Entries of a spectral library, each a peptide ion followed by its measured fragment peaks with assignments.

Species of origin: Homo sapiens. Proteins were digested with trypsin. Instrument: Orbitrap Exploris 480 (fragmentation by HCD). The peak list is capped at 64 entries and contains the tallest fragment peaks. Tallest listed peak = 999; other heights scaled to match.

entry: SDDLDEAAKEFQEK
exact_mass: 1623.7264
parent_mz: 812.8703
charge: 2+
ions:
- {mz: 120.081, intensity: 79, label: "imm F"}
- {mz: 129.102, intensity: 206, label: "y1-18"}
- {mz: 130.086, intensity: 110, label: "y1-17"}
- {mz: 136.076, intensity: 69}
- {mz: 147.113, intensity: 183, label: "y1"}
- {mz: 157.061, intensity: 74}
- {mz: 175.071, intensity: 81, label: "a2"}
- {mz: 175.119, intensity: 36}
- {mz: 201.123, intensity: 122, label: "int(DL-28)"}
- {mz: 203.066, intensity: 268, label: "b2"}
- {mz: 228.475, intensity: 133}
- {mz: 229.119, intensity: 89, label: "int(DL)"}
- {mz: 240.134, intensity: 60}
- {mz: 245.076, intensity: 72, label: "int(DE)"}
- {mz: 246.109, intensity: 48}
- {mz: 258.144, intensity: 132, label: "y2-18"}
- {mz: 276.159, intensity: 97, label: "y2"}
- {mz: 278.114, intensity: 69}
- {mz: 300.083, intensity: 55, label: "b3-18"}
- {mz: 316.113, intensity: 68, label: "int(DEA)"}
- {mz: 318.093, intensity: 999, label: "b3"}
- {mz: 344.147, intensity: 100, label: "int(DDL)"}
- {mz: 386.207, intensity: 56, label: "y3-18"}
- {mz: 387.187, intensity: 46, label: "y3-17"}
- {mz: 403.182, intensity: 81, label: "a4"}
- {mz: 404.217, intensity: 80, label: "y3"}
- {mz: 431.175, intensity: 66, label: "b4"}
- {mz: 528.192, intensity: 69, label: "b5-18"}
- {mz: 531.267, intensity: 55, label: "y9-18^2"}
- {mz: 540.272, intensity: 83, label: "y9^2"}
- {mz: 546.203, intensity: 119, label: "b5"}
- {mz: 551.283, intensity: 216, label: "y4"}
- {mz: 562.162, intensity: 36}
- {mz: 597.782, intensity: 119, label: "y10^2"}
- {mz: 644.288, intensity: 51}
- {mz: 654.328, intensity: 126, label: "y11^2"}
- {mz: 662.317, intensity: 70, label: "y5-18"}
- {mz: 675.244, intensity: 42, label: "b6"}
- {mz: 680.325, intensity: 248, label: "y5"}
- {mz: 711.836, intensity: 106, label: "y12^2"}
- {mz: 712.349, intensity: 65}
- {mz: 746.286, intensity: 61, label: "b7"}
- {mz: 769.357, intensity: 34, label: "y13^2"}
- {mz: 791.370, intensity: 44}
- {mz: 803.860, intensity: 50, label: "precursor-18^2"}
- {mz: 804.383, intensity: 83}
- {mz: 808.417, intensity: 262, label: "y6"}
- {mz: 817.322, intensity: 48, label: "b8"}
- {mz: 879.456, intensity: 323, label: "y7"}
- {mz: 933.452, intensity: 46, label: "y8-17"}
- {mz: 950.491, intensity: 370, label: "y8"}
- {mz: 1056.451, intensity: 40, label: "b10-18"}
- {mz: 1061.522, intensity: 85, label: "y9-18"}
- {mz: 1074.463, intensity: 77, label: "b10"}
- {mz: 1079.537, intensity: 260, label: "y9"}
- {mz: 1136.589, intensity: 41}
- {mz: 1176.551, intensity: 54, label: "y10-18"}
- {mz: 1177.546, intensity: 61, label: "y10-17"}
- {mz: 1194.561, intensity: 434, label: "y10"}
- {mz: 1200.600, intensity: 40}
- {mz: 1221.541, intensity: 55, label: "b11"}
- {mz: 1307.640, intensity: 70, label: "y11"}
- {mz: 1349.583, intensity: 35, label: "b12"}
- {mz: 1422.688, intensity: 38, label: "y12"}
Chance of being right: 99%